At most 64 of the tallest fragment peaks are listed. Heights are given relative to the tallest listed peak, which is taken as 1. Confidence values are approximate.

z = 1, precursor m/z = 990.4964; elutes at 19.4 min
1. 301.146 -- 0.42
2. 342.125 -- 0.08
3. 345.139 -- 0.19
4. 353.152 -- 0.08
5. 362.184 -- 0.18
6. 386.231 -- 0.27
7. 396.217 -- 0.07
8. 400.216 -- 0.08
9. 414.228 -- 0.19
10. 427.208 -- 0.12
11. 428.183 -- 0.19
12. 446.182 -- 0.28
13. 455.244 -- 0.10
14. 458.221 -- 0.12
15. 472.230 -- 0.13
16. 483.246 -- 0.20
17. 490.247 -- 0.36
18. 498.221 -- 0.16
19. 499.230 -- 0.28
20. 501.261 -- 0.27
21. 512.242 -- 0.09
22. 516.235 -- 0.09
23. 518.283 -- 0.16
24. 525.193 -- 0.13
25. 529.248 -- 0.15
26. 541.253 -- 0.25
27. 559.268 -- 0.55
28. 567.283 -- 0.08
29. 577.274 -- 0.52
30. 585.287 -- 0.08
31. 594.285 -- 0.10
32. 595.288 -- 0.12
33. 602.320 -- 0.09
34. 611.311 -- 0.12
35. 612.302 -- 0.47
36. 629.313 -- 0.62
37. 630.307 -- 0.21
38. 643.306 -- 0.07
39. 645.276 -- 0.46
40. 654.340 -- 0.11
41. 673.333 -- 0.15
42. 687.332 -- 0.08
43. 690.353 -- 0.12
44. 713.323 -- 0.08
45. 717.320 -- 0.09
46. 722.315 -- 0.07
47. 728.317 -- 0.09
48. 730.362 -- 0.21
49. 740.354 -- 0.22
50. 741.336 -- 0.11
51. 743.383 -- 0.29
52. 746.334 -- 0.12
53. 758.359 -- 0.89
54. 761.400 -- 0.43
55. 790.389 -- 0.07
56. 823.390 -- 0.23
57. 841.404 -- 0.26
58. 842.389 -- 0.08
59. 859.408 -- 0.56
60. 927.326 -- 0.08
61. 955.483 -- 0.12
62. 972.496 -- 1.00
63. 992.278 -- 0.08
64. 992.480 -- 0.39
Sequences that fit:
#1 TQAISQETL, 99%
Elemental formula: C41H71N11O17 | Precursor error: -13.9 ppm | Share of listed intensity explained: 68% | Bonds covered: 7 of 8 | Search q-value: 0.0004 | Protein match: Transcription factor Sp1 (SP1, P08047)
Annotated peaks:
- b3, 301.15
- int. SQE, 345.14
- y3, 362.18
- a4, 386.23
- b4-H2O, 396.22
- int. QAIS, 400.22
- b4, 414.23
- int. SQET, 446.18
- int. ISQE, 458.22
- y4-H2O, 472.23
- b5-H2O, 483.25
- y4, 490.25
- b5, 501.26
- y5-H2O, 559.27
- y5, 577.27
- b6-H2O, 611.31
- b6-NH3, 612.30
- b6, 629.31
- b6 13C, 630.31
- y6-NH3, 673.33
- y6, 690.35
- a7, 730.36
- b7-H2O, 740.35
- b7-NH3, 741.34
- y7-H2O, 743.38
- b7, 758.36
- y7, 761.40
- b8-H2O, 841.40
- b8-NH3, 842.39
- b8, 859.41
- precursor-H2O, 972.50

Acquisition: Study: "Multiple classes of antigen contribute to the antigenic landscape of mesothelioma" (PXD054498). Organism: Homo sapiens. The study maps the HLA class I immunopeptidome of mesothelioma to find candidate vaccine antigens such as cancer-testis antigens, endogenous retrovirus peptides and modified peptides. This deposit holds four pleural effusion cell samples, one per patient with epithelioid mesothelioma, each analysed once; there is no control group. Sample details: material: pleural effusion cells; clinical group: epithelioid malignant pleural mesothelioma; extract: HLA class I peptides (W6/32 immunoprecipitation). Data were acquired on peptides that had not been treated with a protease. The instrument in this experiment was Bruker Daltonics timsTOF series.